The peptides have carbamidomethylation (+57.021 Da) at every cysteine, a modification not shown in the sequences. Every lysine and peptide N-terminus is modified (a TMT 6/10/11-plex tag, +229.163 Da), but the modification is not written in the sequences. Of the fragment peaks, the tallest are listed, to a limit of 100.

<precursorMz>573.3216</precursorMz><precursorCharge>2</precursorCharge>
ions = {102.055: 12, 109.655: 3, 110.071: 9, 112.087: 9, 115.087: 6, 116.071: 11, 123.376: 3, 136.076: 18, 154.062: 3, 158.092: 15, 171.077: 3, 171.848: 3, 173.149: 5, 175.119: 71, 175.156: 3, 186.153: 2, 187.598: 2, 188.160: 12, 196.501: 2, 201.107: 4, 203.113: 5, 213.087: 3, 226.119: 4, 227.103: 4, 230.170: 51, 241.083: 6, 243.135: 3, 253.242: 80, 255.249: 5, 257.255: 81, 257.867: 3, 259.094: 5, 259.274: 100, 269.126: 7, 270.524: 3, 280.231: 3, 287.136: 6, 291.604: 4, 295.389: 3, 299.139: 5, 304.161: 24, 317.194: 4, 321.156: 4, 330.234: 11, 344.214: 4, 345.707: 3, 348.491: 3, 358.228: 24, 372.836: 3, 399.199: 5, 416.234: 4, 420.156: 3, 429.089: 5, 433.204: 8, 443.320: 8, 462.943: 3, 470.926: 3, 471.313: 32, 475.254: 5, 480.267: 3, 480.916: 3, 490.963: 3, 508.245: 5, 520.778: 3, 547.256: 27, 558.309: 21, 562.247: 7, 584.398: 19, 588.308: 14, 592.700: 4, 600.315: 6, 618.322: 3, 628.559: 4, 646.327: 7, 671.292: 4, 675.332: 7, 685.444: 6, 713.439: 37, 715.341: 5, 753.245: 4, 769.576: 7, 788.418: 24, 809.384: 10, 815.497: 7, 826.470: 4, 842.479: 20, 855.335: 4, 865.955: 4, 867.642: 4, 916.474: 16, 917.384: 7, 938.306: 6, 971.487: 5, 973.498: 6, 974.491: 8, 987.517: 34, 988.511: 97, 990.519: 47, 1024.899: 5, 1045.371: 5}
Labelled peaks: y(1) = 175.119, y(2) = 304.161, y(3) = 433.204, y(4) = 562.247, y(5) = 675.332, y(6) = 788.418, b(1) = 358.228, b(2) = 471.313, b(3) = 584.398, b(4) = 713.439, b(5) = 842.479, y(1)-NH3 = 158.092, y(2)-NH3 = 287.136, a(1) = 330.234, a(2) = 443.320, a(4) = 685.444, Imm-E = 102.055, Imm-R-NH3 = 112.087, whole tag = 230.170
Likeliest peptide: QIIEEER
Match confidence: strong
Mods: only the fixed ones
Theoretical neutral mass: 1144.6291 Da
Backbone bonds with an ion: 6 of 6
Species: Mytilus galloprovincialis
Precursor neutral mass: 1144.629 Da
Residues the ladder does not order: none

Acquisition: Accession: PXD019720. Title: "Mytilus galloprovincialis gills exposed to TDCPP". Derived from Mytilus galloprovincialis. Recorded for this sample: run type: fraction series; material: gills; mixed conditions: control, solvent control (acetone) and TDCPP 10 µg/L at 7 and 28 days; extract: high pH reversed-phase peptide fraction; fraction: fraction 1. The sample was digested using trypsin. Measured on LTQ Orbitrap Elite.